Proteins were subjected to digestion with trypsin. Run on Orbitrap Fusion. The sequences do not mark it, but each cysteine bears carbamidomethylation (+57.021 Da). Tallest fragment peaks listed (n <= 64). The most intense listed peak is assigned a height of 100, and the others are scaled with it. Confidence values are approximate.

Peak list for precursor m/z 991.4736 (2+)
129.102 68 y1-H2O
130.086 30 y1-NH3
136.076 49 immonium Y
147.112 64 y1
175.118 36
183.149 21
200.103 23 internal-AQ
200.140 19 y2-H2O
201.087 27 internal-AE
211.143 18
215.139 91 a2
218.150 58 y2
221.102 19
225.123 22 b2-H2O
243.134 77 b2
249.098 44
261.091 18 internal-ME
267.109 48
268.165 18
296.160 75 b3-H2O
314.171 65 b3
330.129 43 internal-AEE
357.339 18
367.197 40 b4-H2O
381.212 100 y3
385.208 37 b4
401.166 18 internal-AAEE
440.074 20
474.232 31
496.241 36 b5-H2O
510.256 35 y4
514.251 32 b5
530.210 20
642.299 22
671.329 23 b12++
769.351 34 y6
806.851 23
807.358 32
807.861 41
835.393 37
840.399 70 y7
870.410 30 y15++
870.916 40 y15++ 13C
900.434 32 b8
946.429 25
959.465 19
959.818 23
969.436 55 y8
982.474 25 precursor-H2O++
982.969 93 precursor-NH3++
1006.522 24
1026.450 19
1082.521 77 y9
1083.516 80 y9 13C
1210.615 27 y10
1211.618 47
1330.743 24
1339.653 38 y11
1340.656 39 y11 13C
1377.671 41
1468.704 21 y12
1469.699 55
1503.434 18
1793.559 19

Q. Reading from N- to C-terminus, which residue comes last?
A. Lysine (K).

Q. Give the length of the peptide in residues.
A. Length: 17 residues.

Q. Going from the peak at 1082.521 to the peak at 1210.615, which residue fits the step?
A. The match is lysine (K): gap 128.094, residue mass 128.095.

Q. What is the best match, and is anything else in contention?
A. ELAAEEEKLEAQMEYAK
Est. probability: 99%